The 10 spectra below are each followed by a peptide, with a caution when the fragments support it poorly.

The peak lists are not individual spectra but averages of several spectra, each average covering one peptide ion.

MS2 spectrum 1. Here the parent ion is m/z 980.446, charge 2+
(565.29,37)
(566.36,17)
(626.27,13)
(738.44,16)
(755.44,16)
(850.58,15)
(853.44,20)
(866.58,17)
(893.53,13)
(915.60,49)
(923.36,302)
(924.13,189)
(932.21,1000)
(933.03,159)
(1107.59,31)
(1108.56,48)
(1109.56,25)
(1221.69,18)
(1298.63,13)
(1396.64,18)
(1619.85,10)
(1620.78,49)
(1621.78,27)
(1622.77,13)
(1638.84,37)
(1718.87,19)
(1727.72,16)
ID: NKS(+79.97)SENIQSNNVSMISK
Match confidence: 50%
Alternative assignments: NKSS(+79.97)ENIQSNNVSMISK, probability 40%
Labelled peaks for the leading candidate:
(565.29,37) y5
(566.36,17) y5 13C
(626.27,13) b5
(738.44,16) ?
(755.44,16) b7-H3PO4
(850.58,15) ?
(853.44,20) ?
(866.58,17) ?
(893.53,13) ?
(915.60,49) ?
(923.36,302) y16^2+
(924.13,189) ?
(932.21,1000) ?
(933.03,159) ?
(1107.59,31) y10
(1108.56,48) ?
(1109.56,25) ?
(1221.69,18) ?
(1298.63,13) ?
(1396.64,18) ?
(1619.85,10) y15-H3PO4
(1620.78,49) ?
(1621.78,27) ?
(1622.77,13) ?
(1638.84,37) ?
(1718.87,19) ?
(1727.72,16) ?

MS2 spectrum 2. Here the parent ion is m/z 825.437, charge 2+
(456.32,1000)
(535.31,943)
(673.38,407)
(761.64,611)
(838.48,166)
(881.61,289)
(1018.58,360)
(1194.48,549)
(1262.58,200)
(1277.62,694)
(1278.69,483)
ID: KVLDLES(+79.97)IHFIQK
Match confidence: 90%
Mods: phosphorylation on S7
Theoretical neutral mass: 1648.8590 Da
Labelled peaks:
(456.32,1000) b4
(535.31,943) y4
(673.38,407) ?
(761.64,611) y12^2+
(838.48,166) ?
(881.61,289) ?
(1018.58,360) ?
(1194.48,549) y9
(1262.58,200) b10
(1277.62,694) b11-H3PO4
(1278.69,483) b11-H3PO4 13C

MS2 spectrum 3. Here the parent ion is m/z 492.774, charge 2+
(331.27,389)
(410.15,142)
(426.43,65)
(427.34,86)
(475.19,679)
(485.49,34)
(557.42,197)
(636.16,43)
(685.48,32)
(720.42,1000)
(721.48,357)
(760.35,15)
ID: YTYIIPSK
Match confidence: 90%
Mods: none
Theoretical neutral mass: 983.5328 Da
Labelled peaks:
(331.27,389) y3
(410.15,142) b3-H2O
(426.43,65) y4-H2O
(427.34,86) y4-NH3
(475.19,679) ?
(485.49,34) ?
(557.42,197) y5
(636.16,43) b5-H2O
(685.48,32) ?
(720.42,1000) y6
(721.48,357) y6 13C
(760.35,15) ?

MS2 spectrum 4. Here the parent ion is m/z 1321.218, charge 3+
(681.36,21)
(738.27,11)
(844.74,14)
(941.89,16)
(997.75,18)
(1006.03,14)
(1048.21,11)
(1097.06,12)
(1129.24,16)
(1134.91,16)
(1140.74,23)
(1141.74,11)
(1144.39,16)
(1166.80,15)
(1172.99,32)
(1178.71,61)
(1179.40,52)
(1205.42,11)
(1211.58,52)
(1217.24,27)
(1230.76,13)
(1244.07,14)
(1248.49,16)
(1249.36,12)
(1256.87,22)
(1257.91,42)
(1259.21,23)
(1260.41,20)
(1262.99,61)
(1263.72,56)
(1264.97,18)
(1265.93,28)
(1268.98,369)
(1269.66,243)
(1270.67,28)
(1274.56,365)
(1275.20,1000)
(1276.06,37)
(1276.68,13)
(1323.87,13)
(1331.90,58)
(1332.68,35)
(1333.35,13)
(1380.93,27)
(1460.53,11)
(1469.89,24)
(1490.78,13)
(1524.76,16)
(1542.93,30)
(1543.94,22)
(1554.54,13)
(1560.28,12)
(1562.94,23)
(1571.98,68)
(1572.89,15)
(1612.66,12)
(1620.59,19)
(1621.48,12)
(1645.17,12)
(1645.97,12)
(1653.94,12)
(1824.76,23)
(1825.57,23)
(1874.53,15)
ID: (+42.01)-MDMNFGFC(+57.02)DDNFFEQGHK(+42.01)S(+79.97)TDKEEIEELTKR
Match confidence: 25%
Alternative assignments: (+42.01)-MDMNFGFC(+57.02)DDNFFEQGHK(+42.01)STDKEEIEELT(+79.97)KR, probability 20%; (+42.01)-MDMNFGFC(+57.02)DDNFFEQGHKSTDK(+42.01)EEIEELT(+79.97)KR, probability 5%; (+42.01)-MDMNFGFC(+57.02)DDNFFEQGHK(+42.01)ST(+79.97)DKEEIEELTKR, probability 5%
Labelled peaks for the leading candidate:
(681.36,21) b5
(738.27,11) ?
(844.74,14) ?
(941.89,16) ?
(997.75,18) ?
(1006.03,14) ?
(1048.21,11) ?
(1097.06,12) ?
(1129.24,16) ?
(1134.91,16) ?
(1140.74,23) ?
(1141.74,11) ?
(1144.39,16) ?
(1166.80,15) ?
(1172.99,32) ?
(1178.71,61) ?
(1179.40,52) ?
(1205.42,11) ?
(1211.58,52) ?
(1217.24,27) ?
(1230.76,13) ?
(1244.07,14) ?
(1248.49,16) ?
(1249.36,12) ?
(1256.87,22) ?
(1257.91,42) ?
(1259.21,23) ?
(1260.41,20) ?
(1262.99,61) ?
(1263.72,56) y30^3+
(1264.97,18) ?
(1265.93,28) ?
(1268.98,369) ?
(1269.66,243) ?
(1270.67,28) ?
(1274.56,365) y10
(1275.20,1000) b10
(1276.06,37) b10 13C
(1276.68,13) ?
(1323.87,13) ?
(1331.90,58) ?
(1332.68,35) ?
(1333.35,13) ?
(1380.93,27) ?
(1460.53,11) ?
(1469.89,24) ?
(1490.78,13) ?
(1524.76,16) ?
(1542.93,30) ?
(1543.94,22) ?
(1554.54,13) ?
(1560.28,12) ?
(1562.94,23) ?
(1571.98,68) ?
(1572.89,15) ?
(1612.66,12) ?
(1620.59,19) ?
(1621.48,12) ?
(1645.17,12) ?
(1645.97,12) ?
(1653.94,12) ?
(1824.76,23) ?
(1825.57,23) ?
(1874.53,15) ?

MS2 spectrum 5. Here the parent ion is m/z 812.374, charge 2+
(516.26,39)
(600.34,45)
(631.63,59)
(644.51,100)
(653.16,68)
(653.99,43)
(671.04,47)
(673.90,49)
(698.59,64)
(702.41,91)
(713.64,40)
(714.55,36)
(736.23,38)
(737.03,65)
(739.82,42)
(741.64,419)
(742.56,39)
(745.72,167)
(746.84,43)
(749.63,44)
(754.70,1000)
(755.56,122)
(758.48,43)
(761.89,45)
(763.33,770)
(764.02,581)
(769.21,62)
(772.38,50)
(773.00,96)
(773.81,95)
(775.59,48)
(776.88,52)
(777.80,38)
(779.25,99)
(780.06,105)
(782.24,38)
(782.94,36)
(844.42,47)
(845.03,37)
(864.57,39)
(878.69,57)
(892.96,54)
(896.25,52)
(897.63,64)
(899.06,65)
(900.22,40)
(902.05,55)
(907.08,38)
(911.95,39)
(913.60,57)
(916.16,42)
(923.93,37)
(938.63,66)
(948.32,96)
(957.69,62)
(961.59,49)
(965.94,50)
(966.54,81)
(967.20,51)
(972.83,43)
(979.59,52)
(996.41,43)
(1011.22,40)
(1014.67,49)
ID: GYGFSTS(+79.97)AEKEIVR
Match confidence: 70%
Alternative assignments: GYGFS(+79.97)TSAEKEIVR, probability 15%; GYGFST(+79.97)SAEKEIVR, probability 10%
Labelled peaks for the leading candidate:
(516.26,39) y4
(600.34,45) ?
(631.63,59) ?
(644.51,100) y5
(653.16,68) ?
(653.99,43) ?
(671.04,47) ?
(673.90,49) ?
(698.59,64) ?
(702.41,91) y12^2+
(713.64,40) ?
(714.55,36) ?
(736.23,38) ?
(737.03,65) ?
(739.82,42) ?
(741.64,419) ?
(742.56,39) ?
(745.72,167) ?
(746.84,43) ?
(749.63,44) ?
(754.70,1000) ?
(755.56,122) ?
(758.48,43) ?
(761.89,45) ?
(763.33,770) prec-H3PO4^2+
(764.02,581) ?
(769.21,62) ?
(772.38,50) ?
(773.00,96) ?
(773.81,95) ?
(775.59,48) ?
(776.88,52) ?
(777.80,38) ?
(779.25,99) ?
(780.06,105) b7
(782.24,38) ?
(782.94,36) ?
(844.42,47) y7
(845.03,37) ?
(864.57,39) ?
(878.69,57) ?
(892.96,54) ?
(896.25,52) ?
(897.63,64) ?
(899.06,65) ?
(900.22,40) ?
(902.05,55) ?
(907.08,38) ?
(911.95,39) ?
(913.60,57) y8-H3PO4
(916.16,42) ?
(923.93,37) ?
(938.63,66) ?
(948.32,96) ?
(957.69,62) ?
(961.59,49) ?
(965.94,50) ?
(966.54,81) ?
(967.20,51) ?
(972.83,43) ?
(979.59,52) ?
(996.41,43) ?
(1011.22,40) ?
(1014.67,49) y9-H3PO4

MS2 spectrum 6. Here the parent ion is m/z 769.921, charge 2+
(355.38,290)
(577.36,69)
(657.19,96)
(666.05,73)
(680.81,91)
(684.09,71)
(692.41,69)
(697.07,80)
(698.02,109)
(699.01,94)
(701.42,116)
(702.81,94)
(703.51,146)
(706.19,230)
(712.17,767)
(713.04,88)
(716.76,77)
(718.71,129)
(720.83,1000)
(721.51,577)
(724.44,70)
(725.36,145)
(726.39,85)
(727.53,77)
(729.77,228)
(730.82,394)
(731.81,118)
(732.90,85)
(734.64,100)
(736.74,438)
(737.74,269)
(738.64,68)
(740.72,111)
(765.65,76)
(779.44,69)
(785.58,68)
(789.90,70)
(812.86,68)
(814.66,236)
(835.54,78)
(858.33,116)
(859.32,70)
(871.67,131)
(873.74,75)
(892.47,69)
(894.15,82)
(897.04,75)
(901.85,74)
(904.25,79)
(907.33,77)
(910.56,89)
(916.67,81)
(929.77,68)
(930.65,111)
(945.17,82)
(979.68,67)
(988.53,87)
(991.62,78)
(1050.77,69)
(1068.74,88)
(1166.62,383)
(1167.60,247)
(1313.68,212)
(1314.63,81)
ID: KPFGNT(+79.97)LTNILLK
Match confidence: 95%
Mods: phosphorylation on T6
Theoretical neutral mass: 1537.8269 Da
Labelled peaks:
(355.38,290) y3-H2O or b3-H2O
(577.36,69) ?
(657.19,96) ?
(666.05,73) ?
(680.81,91) ?
(684.09,71) ?
(692.41,69) ?
(697.07,80) b12^2+ or y12-H2O^2+
(698.02,109) ?
(699.01,94) ?
(701.42,116) y6
(702.81,94) ?
(703.51,146) ?
(706.19,230) y12^2+
(712.17,767) ?
(713.04,88) ?
(716.76,77) ?
(718.71,129) ?
(720.83,1000) prec-H3PO4^2+
(721.51,577) ?
(724.44,70) ?
(725.36,145) b6
(726.39,85) b6 13C
(727.53,77) ?
(729.77,228) ?
(730.82,394) ?
(731.81,118) ?
(732.90,85) ?
(734.64,100) ?
(736.74,438) ?
(737.74,269) ?
(738.64,68) ?
(740.72,111) ?
(765.65,76) ?
(779.44,69) ?
(785.58,68) ?
(789.90,70) ?
(812.86,68) ?
(814.66,236) y7
(835.54,78) ?
(858.33,116) ?
(859.32,70) ?
(871.67,131) ?
(873.74,75) ?
(892.47,69) ?
(894.15,82) ?
(897.04,75) ?
(901.85,74) ?
(904.25,79) ?
(907.33,77) ?
(910.56,89) ?
(916.67,81) ?
(929.77,68) ?
(930.65,111) ?
(945.17,82) ?
(979.68,67) ?
(988.53,87) ?
(991.62,78) ?
(1050.77,69) ?
(1068.74,88) y10-H3PO4 or b10-H3PO4
(1166.62,383) y10
(1167.60,247) y10 13C
(1313.68,212) y11
(1314.63,81) y11 13C

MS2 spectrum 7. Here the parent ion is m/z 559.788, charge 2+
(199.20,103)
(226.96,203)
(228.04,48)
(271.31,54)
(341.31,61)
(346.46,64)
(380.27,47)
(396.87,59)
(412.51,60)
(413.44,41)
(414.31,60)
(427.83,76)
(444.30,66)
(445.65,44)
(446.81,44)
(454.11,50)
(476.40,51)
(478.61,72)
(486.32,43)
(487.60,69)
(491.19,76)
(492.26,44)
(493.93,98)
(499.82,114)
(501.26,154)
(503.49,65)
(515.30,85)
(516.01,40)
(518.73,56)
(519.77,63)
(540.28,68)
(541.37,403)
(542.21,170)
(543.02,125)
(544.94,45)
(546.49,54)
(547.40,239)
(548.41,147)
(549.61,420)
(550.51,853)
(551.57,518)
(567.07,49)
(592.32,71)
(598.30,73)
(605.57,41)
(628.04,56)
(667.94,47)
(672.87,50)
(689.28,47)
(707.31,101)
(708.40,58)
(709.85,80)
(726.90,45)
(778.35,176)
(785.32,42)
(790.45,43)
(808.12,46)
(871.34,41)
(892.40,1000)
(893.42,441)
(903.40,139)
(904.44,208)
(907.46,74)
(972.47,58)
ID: IINADTDQTK
Match confidence: 99%
Mods: none
Theoretical neutral mass: 1117.5615 Da
Labelled peaks:
(199.20,103) a2
(226.96,203) ?
(228.04,48) ?
(271.31,54) ?
(341.31,61) b3
(346.46,64) ?
(380.27,47) ?
(396.87,59) ?
(412.51,60) ?
(413.44,41) ?
(414.31,60) ?
(427.83,76) ?
(444.30,66) ?
(445.65,44) ?
(446.81,44) ?
(454.11,50) ?
(476.40,51) ?
(478.61,72) ?
(486.32,43) ?
(487.60,69) ?
(491.19,76) y4
(492.26,44) ?
(493.93,98) ?
(499.82,114) ?
(501.26,154) ?
(503.49,65) ?
(515.30,85) ?
(516.01,40) ?
(518.73,56) ?
(519.77,63) ?
(540.28,68) ?
(541.37,403) ?
(542.21,170) ?
(543.02,125) ?
(544.94,45) ?
(546.49,54) ?
(547.40,239) ?
(548.41,147) ?
(549.61,420) ?
(550.51,853) prec-H2O^2+
(551.57,518) ?
(567.07,49) ?
(592.32,71) y5
(598.30,73) ?
(605.57,41) ?
(628.04,56) ?
(667.94,47) ?
(672.87,50) ?
(689.28,47) y6-H2O
(707.31,101) y6
(708.40,58) y6 13C
(709.85,80) ?
(726.90,45) ?
(778.35,176) y7
(785.32,42) ?
(790.45,43) ?
(808.12,46) ?
(871.34,41) b8
(892.40,1000) y8
(893.42,441) y8 13C
(903.40,139) ?
(904.44,208) ?
(907.46,74) ?
(972.47,58) b9

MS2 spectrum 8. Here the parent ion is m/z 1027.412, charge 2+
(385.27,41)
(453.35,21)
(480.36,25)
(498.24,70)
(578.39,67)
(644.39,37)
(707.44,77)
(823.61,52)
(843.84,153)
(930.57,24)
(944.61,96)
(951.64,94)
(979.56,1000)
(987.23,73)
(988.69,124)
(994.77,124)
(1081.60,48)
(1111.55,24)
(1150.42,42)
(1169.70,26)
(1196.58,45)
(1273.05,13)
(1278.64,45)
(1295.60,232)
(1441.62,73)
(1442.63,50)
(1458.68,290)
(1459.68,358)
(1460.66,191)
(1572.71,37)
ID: SS(+79.97)NNIYTNEEDEFHFK
Match confidence: 55%
Alternative assignments: S(+79.97)SNNIYTNEEDEFHFK, probability 35%
Labelled peaks for the leading candidate:
(385.27,41) b4-H3PO4
(453.35,21) ?
(480.36,25) ?
(498.24,70) b5-H3PO4
(578.39,67) y4
(644.39,37) ?
(707.44,77) y5
(823.61,52) ?
(843.84,153) y13^2+
(930.57,24) ?
(944.61,96) ?
(951.64,94) y7
(979.56,1000) ?
(987.23,73) ?
(988.69,124) ?
(994.77,124) ?
(1081.60,48) ?
(1111.55,24) ?
(1150.42,42) ?
(1169.70,26) ?
(1196.58,45) ?
(1273.05,13) ?
(1278.64,45) y10-NH3
(1295.60,232) y10
(1441.62,73) y11-NH3
(1442.63,50) y11-NH3 13C
(1458.68,290) y11
(1459.68,358) b12-NH3
(1460.66,191) b12-NH3 13C
(1572.71,37) ?

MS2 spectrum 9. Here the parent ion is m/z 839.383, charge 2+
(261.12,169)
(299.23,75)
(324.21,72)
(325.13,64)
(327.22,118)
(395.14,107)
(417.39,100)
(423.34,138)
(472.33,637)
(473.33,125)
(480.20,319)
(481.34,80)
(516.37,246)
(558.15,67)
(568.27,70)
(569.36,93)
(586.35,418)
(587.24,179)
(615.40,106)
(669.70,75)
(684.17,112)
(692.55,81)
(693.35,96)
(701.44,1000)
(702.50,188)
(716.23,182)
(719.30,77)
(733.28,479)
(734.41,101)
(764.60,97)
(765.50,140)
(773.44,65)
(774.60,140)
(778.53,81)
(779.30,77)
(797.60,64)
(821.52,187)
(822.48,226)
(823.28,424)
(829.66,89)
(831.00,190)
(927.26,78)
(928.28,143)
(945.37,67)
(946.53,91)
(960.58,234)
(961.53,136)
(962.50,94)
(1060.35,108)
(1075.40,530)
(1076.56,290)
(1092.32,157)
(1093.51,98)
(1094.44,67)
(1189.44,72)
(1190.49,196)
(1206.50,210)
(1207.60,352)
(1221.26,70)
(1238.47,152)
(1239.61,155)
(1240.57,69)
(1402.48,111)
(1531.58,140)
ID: IYYYDNIM(+15.99)NPNNK
Match confidence: 99%
Mods: oxidation on M8
Theoretical neutral mass: 1676.7505 Da
Labelled peaks:
(261.12,169) y2
(299.23,75) ?
(324.21,72) ?
(325.13,64) ?
(327.22,118) ?
(395.14,107) ?
(417.39,100) ?
(423.34,138) ?
(472.33,637) y4
(473.33,125) y4 13C
(480.20,319) ?
(481.34,80) ?
(516.37,246) ?
(558.15,67) ?
(568.27,70) y5-H2O
(569.36,93) y5-NH3
(586.35,418) y5
(587.24,179) y5 13C
(615.40,106) ?
(669.70,75) ?
(684.17,112) ?
(692.55,81) ?
(693.35,96) ?
(701.44,1000) y11^2+
(702.50,188) ?
(716.23,182) y6-NH3
(719.30,77) ?
(733.28,479) y6
(734.41,101) y6 13C
(764.60,97) ?
(765.50,140) ?
(773.44,65) ?
(774.60,140) ?
(778.53,81) ?
(779.30,77) ?
(797.60,64) ?
(821.52,187) ?
(822.48,226) ?
(823.28,424) ?
(829.66,89) ?
(831.00,190) ?
(927.26,78) b7-H2O
(928.28,143) b7-NH3
(945.37,67) b7
(946.53,91) ?
(960.58,234) y8
(961.53,136) y8 13C
(962.50,94) ?
(1060.35,108) ?
(1075.40,530) y9
(1076.56,290) y9 13C
(1092.32,157) b8
(1093.51,98) b8 13C
(1094.44,67) ?
(1189.44,72) b9-NH3
(1190.49,196) ?
(1206.50,210) b9
(1207.60,352) ?
(1221.26,70) ?
(1238.47,152) y10
(1239.61,155) ?
(1240.57,69) ?
(1402.48,111) ?
(1531.58,140) b12

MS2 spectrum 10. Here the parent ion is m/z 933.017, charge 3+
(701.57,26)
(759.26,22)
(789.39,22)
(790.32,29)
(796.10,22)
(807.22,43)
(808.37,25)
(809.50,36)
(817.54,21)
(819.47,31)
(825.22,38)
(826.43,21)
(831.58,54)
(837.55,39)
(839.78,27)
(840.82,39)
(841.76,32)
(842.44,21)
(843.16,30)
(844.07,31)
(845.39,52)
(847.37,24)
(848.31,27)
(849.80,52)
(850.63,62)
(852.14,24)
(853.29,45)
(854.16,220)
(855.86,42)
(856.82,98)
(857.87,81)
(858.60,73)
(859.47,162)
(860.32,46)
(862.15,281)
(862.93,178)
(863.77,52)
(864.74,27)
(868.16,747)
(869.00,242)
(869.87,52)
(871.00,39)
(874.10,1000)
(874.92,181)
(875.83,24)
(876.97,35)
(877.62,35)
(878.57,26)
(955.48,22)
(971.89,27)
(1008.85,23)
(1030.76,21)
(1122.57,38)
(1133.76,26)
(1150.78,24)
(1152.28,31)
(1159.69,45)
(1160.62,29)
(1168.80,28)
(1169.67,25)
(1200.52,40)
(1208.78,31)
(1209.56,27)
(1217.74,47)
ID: C(+57.02)GDHT(+79.97)HETSC(+57.02)HDNSSSLILS(+79.97)DHK
Match confidence: 5%
Alternative assignments: C(+57.02)GDHT(+79.97)HETSC(+57.02)HDNSSS(+79.97)LILSDHK, probability 5%; C(+57.02)GDHTHETS(+79.97)C(+57.02)HDNSSSLILS(+79.97)DHK, probability 5%; C(+57.02)GDHTHETS(+79.97)C(+57.02)HDNSSS(+79.97)LILSDHK, probability 5%
Labelled peaks for the leading candidate:
(701.57,26) ?
(759.26,22) ?
(789.39,22) ?
(790.32,29) ?
(796.10,22) ?
(807.22,43) ?
(808.37,25) ?
(809.50,36) ?
(817.54,21) ?
(819.47,31) ?
(825.22,38) ?
(826.43,21) ?
(831.58,54) ?
(837.55,39) ?
(839.78,27) ?
(840.82,39) ?
(841.76,32) ?
(842.44,21) ?
(843.16,30) ?
(844.07,31) ?
(845.39,52) ?
(847.37,24) ?
(848.31,27) ?
(849.80,52) ?
(850.63,62) ?
(852.14,24) ?
(853.29,45) ?
(854.16,220) b15-H3PO4^2+
(855.86,42) ?
(856.82,98) ?
(857.87,81) ?
(858.60,73) ?
(859.47,162) ?
(860.32,46) ?
(862.15,281) ?
(862.93,178) ?
(863.77,52) ?
(864.74,27) ?
(868.16,747) ?
(869.00,242) ?
(869.87,52) ?
(871.00,39) ?
(874.10,1000) ?
(874.92,181) ?
(875.83,24) ?
(876.97,35) ?
(877.62,35) ?
(878.57,26) ?
(955.48,22) ?
(971.89,27) ?
(1008.85,23) ?
(1030.76,21) ?
(1122.57,38) ?
(1133.76,26) ?
(1150.78,24) ?
(1152.28,31) ?
(1159.69,45) ?
(1160.62,29) ?
(1168.80,28) ?
(1169.67,25) ?
(1200.52,40) ?
(1208.78,31) ?
(1209.56,27) ?
(1217.74,47) ?

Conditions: Species of origin: Plasmodium falciparum. The spectra were recorded with CID fragmentation. Low-resolution MS/MS; allow 0.5 m/z on fragment masses.